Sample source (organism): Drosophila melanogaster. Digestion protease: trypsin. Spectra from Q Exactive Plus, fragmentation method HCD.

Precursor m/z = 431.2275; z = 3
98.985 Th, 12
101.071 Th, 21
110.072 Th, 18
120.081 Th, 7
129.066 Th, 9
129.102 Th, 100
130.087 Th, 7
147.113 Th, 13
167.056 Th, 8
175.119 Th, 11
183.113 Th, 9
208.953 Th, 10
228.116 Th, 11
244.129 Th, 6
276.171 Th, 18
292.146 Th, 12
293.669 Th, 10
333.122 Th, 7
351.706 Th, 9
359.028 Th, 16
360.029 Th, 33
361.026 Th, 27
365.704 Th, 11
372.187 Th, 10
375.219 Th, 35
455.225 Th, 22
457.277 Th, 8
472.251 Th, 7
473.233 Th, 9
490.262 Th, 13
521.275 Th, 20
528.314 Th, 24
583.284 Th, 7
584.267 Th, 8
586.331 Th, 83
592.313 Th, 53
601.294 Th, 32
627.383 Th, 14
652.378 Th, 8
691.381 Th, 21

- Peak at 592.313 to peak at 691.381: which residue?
  The gap equals 99.068 and corresponds to valine (V), which has a residue mass of 99.068.

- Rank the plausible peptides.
  KDGATQVANM[Oxidation]IK - high

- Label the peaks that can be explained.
  147.113: y1
521.275: y4
592.313: y5
691.381: y6
244.129: b2
372.187: b4
473.233: b5
601.294: b6
129.102: y1-H2O
130.087: y1-NH3
457.277: y4-CH4SO
528.314: y5-CH4SO
627.383: y6-CH4SO
455.225: b5-H2O
228.116: b5-H2O 2+
583.284: b6-H2O
584.267: b6-NH3
292.146: b6-H2O 2+
333.122: internal ANM[Oxidation]
101.071: Imm-Q

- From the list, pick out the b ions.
  b2, b4, b5 and b6.

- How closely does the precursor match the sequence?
  Calculated m/z: 431.2273; error: +0.4 ppm.

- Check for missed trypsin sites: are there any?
  The sequence shows 1: after K1.